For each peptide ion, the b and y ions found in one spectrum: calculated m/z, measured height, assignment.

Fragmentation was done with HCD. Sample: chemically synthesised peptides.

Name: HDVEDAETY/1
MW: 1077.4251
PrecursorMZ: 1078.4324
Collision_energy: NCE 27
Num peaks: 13
182.081 1 y1
253.093 38 b2
283.129 2 y2
352.162 36 b3
412.171 1 y3
481.204 39 b4
596.231 58 b5
667.268 60 b6
727.278 2 y6
796.311 100 b7
826.346 4 y7
897.358 52 b8
941.373 1 y8

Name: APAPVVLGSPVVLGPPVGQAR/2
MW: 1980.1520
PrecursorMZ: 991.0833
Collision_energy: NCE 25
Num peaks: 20
169.097 18 b2
175.119 14 y1
240.134 16 b3
431.236 14 y4
436.255 26 b5
535.324 50 b6
648.408 54 b7
705.429 20 b8
724.410 36 y7
781.432 57 y8
792.461 46 b9
871.520 52 y18²⁺
894.516 26 y9
993.584 19 y10
1189.705 100 y12
1200.735 11 b13
1276.737 30 y13
1333.759 97 y14
1446.843 55 y15
1545.911 14 y16

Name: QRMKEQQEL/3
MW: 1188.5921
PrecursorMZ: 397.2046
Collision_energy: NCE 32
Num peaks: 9
132.102 100 y1
285.167 40 b2
337.176 12 b5²⁺
401.205 49 b6²⁺
416.207 83 b3
465.235 20 b7²⁺
544.302 27 b4
673.345 23 b5
801.404 23 b6

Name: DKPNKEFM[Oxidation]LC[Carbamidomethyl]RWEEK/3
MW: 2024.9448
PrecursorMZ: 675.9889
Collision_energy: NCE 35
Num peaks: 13
147.113 100 y1
244.129 27 b2
276.155 32 y2
405.198 7 y3
510.750 6 y7²⁺
591.277 12 y4
747.378 8 y5
786.371 10 y11²⁺
811.384 8 b12²⁺
843.392 6 y12²⁺
891.919 7 y13²⁺
907.409 12 y6
1020.493 12 y7

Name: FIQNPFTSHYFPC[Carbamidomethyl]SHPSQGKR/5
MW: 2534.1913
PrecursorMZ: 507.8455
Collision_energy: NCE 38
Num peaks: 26
175.119 41 y1
261.160 13 b2
336.693 19 y6²⁺
360.235 7 y3
385.189 6 y10³⁺
389.218 7 b3
405.222 5 y7²⁺
448.738 3 y8²⁺
488.294 8 y4
503.261 11 b4
528.754 7 y9²⁺
534.253 13 y13³⁺
563.263 6 y14³⁺
575.326 20 y5
577.280 59 y10²⁺
596.946 6 y15³⁺
645.969 4 y16³⁺
650.814 15 y11²⁺
672.379 100 y6
678.320 5 y17³⁺
732.346 12 y12²⁺
809.438 12 y7
896.470 13 y8
1056.500 8 y9
1153.553 12 y10
1300.621 4 y11

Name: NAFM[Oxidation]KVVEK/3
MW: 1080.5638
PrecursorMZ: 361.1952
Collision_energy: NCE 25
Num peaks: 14
147.113 68 y1
186.087 19 b2
188.116 6 y3²⁺
237.650 4 y4²⁺
276.155 38 y2
301.697 9 y5²⁺
375.215 86 y6²⁺
375.224 86 y3
448.749 100 y7²⁺
474.292 28 y4
484.268 51 y8²⁺
602.387 31 y5
749.423 16 y6
896.491 2 y7